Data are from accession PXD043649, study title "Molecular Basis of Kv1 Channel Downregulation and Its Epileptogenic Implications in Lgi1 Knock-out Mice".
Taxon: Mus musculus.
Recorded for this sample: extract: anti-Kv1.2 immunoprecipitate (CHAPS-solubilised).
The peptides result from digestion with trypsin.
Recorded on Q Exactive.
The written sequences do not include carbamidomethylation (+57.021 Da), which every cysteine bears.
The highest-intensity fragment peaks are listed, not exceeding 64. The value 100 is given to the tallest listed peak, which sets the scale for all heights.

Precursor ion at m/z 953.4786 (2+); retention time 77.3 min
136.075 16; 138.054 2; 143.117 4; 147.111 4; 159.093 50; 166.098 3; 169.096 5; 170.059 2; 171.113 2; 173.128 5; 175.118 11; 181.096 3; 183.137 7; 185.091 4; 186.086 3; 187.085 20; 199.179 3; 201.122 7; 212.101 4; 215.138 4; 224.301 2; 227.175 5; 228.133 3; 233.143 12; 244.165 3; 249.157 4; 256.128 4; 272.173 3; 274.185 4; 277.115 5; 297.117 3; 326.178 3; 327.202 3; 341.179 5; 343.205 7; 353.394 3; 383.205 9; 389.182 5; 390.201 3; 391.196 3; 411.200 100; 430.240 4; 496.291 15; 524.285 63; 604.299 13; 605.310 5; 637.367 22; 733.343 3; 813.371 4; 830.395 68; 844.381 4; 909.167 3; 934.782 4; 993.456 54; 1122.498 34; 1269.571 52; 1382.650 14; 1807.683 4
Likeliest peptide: [Gln->pyro-Glu]-QIWLLFEYPESSSPAR (99%)
Residues whose order the peaks leave open: Q1-W3, P14-A15
What each peak is:
- b3+, 411.200
- y8+, 830.395
- b4+, 524.285
- y9+, 993.456
- y11+, 1269.571
- W immonium, 159.093
- y10+, 1122.498
- b5+, 637.367
- Y immonium, 136.075
- a4+, 496.291
- y12+, 1382.650
- y6+, 604.299
- y1+, 175.118
- a3+, 383.205
- y3+, 343.205
- internal PA, 169.096
- internal FE, 277.115
- internal LL, 227.175
- internal SP, 185.091
- y4+, 430.240
- y8-NH3+, 813.371
- internal SPA, 256.128
- y3-NH3+, 326.178
- internal LL-CO, 199.179
- y7+, 733.343
- internal LFE, 390.201